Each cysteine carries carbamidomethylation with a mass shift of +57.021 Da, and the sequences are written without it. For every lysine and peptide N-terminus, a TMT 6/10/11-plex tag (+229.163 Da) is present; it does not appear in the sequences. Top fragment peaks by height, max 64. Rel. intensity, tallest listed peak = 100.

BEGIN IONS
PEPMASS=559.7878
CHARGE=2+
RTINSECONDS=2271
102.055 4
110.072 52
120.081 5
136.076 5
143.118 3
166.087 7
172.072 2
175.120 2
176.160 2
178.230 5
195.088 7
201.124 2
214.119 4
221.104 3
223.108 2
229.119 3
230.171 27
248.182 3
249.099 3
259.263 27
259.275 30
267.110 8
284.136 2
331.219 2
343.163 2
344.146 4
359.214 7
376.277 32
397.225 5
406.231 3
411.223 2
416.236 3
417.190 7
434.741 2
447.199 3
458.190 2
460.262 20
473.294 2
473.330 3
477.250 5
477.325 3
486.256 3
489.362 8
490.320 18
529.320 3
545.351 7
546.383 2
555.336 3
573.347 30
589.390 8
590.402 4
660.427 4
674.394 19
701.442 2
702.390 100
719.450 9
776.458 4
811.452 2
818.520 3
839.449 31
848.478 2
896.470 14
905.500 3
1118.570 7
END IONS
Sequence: ETLEHGGF (99%)
Modified residues: only the fixed ones; Calculated monoisotopic mass: 1117.5607 Da; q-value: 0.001; From protein: Spore coat protein S (cotS, P46914); Protein's organism: Bacillus subtilis
Annotated peaks: 702.390 b4, 110.072 imm(H), 839.449 b5, 573.347 b3, 230.171 whole tag, 460.262 b2, 674.394 a4, 896.470 b6, 267.110 internal-EH, 417.190 y4, 1118.570 precursor, 166.087 y1, 359.214 b1, 545.351 a3, 195.088 internal-HG, 477.250 b7++, 120.081 imm(F), 102.055 imm(E), 555.336 b3-H2O, 249.099 internal-EH-H2O, 223.108 y2, 411.223 b5-H2O++, 331.219 a1, 811.452 a5

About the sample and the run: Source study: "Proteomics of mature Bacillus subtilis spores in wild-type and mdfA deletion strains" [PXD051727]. This one is from Bacillus subtilis PY79. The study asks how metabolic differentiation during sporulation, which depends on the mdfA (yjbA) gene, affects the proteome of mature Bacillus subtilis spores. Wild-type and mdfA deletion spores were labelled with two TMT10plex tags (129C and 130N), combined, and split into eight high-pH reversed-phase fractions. Recorded for this sample: strain: PY79; material: mature spores; extract: high pH reversed-phase peptide fraction; fraction: 1. The proteins were cleaved with trypsin. Data acquired on Orbitrap Fusion.